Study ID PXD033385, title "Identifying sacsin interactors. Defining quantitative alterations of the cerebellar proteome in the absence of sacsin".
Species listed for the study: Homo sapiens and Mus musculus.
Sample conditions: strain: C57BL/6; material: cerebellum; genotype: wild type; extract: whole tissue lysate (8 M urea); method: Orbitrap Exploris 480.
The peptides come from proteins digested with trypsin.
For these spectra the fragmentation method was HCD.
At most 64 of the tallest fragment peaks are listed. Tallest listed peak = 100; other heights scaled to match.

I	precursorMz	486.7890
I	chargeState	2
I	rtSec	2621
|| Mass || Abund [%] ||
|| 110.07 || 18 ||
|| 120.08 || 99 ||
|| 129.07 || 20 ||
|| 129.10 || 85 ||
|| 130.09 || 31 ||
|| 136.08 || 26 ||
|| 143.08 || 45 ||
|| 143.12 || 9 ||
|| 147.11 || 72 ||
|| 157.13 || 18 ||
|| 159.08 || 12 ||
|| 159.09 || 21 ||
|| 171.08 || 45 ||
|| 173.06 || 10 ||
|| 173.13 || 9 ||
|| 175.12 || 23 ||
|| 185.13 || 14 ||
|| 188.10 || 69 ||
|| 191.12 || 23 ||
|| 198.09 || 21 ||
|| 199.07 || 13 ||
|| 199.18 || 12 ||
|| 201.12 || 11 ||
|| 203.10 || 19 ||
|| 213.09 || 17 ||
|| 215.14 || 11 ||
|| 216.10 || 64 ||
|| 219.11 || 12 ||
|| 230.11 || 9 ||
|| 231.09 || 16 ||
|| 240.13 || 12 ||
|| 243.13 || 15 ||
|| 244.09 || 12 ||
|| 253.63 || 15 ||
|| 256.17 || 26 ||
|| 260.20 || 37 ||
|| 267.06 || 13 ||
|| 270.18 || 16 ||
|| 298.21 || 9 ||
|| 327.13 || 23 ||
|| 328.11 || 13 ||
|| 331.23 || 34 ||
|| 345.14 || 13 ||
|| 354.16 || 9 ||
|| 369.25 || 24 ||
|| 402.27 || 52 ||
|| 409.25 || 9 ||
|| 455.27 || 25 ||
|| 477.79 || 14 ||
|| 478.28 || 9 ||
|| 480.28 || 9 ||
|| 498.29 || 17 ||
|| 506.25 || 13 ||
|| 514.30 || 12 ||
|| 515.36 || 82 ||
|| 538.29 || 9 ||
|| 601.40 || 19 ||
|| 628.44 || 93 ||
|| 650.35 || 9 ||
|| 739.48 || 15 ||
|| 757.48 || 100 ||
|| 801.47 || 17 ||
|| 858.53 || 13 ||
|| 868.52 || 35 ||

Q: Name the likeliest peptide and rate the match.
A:
1. NTEILAALK [99%]

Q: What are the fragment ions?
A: 147.11 -> y1, 260.20 -> y2, 331.23 -> y3, 402.27 -> y4, 515.36 -> y5, 628.44 -> y6, 757.48 -> y7, 858.53 -> y8, 216.10 -> b2, 345.14 -> b3, 129.10 -> y1-H2O, 130.09 -> y1-NH3, 198.09 -> b2-H2O, 199.07 -> b2-NH3, 327.13 -> b3-H2O, 328.11 -> b3-NH3, 188.10 -> a2, 477.79 -> precursor-H2O^2+, 478.28 -> precursor-NH3^2+, 143.08 -> internal AA, 157.13 -> internal LA-CO, 185.13 -> internal LA, 215.14 -> internal EI-CO, 243.13 -> internal EI, 256.17 -> internal LAA, 298.21 -> internal ILA, 369.25 -> internal ILAA